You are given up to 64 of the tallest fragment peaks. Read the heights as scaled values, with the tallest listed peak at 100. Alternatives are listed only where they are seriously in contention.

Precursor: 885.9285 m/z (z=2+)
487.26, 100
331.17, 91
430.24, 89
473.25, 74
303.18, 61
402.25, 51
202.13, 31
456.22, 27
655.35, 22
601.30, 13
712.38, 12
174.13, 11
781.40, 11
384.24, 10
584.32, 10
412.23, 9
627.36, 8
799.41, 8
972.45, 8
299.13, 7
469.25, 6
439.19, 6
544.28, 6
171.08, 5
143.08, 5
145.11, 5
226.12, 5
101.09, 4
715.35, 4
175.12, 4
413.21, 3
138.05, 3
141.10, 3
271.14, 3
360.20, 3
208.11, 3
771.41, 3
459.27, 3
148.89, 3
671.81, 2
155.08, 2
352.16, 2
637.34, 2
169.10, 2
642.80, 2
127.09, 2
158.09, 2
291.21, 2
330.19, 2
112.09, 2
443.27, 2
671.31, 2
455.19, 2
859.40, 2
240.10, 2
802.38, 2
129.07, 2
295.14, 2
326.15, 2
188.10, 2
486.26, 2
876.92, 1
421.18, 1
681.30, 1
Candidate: [iTRAQ4plex]-GEVGPAGSP[Oxidation]GSNGAP[Oxidation]GQR
Probability: 0.90
Mods: an iTRAQ 4-plex tag on the N-terminus, oxidation on P9 and oxidation on P15 | Monoisotopic mass: 1769.8414 Da | Explained intensity: 93% | Bond coverage: 17 of 17 | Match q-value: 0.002 | Protein: Collagen alpha-1(III) chain (COL3A1, P02461) | Position in protein: 351-368 | Protein's organism: Homo sapiens | Precursor neutral mass: 1769.842 Da
What each peak is: 112.09 R-NH3 immonium, 127.09 internal-GP-CO, 129.07 internal-AG, 141.10 internal-PA-CO, 143.08 internal-P[Oxidation]G-CO, 145.11 cleaved tag, 155.08 internal-GP, 158.09 y(1)-NH3, 169.10 internal-PA, 171.08 internal-P[Oxidation]G, 174.13 a(1), 175.12 y(1), 202.13 b(1), 226.12 internal-GPA, 299.13 internal-P[Oxidation]GQ, 303.18 y(2), 331.17 b(2), 360.20 y(3), 402.25 a(3), 412.23 b(3)-H2O, 430.24 b(3), 456.22 y(4)-NH3, 459.27 a(4), 469.25 b(4)-H2O, 473.25 y(4), 487.26 b(4), 544.28 y(5), 584.32 b(5), 601.30 y(6), 627.36 a(6), 637.34 b(6)-H2O, 642.80 y(14)²⁺, 655.35 b(6), 671.31 y(15)²⁺, 671.81 y(15)²⁺ M+1, 712.38 b(7), 715.35 y(7), 771.41 a(8), 781.40 b(8)-H2O, 799.41 b(8), 802.38 y(8), 859.40 y(9), 876.92 p-H2O²⁺, 972.45 y(10)

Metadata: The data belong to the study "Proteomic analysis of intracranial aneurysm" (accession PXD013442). Source organism: Homo sapiens. Sample details: material: brain vessel tissue; groups in itraq mix: control and three intracranial aneurysm subgroups (pooled). Proteolytic enzyme: trypsin. Mass spectrometer LTQ Orbitrap, fragmentation HCD.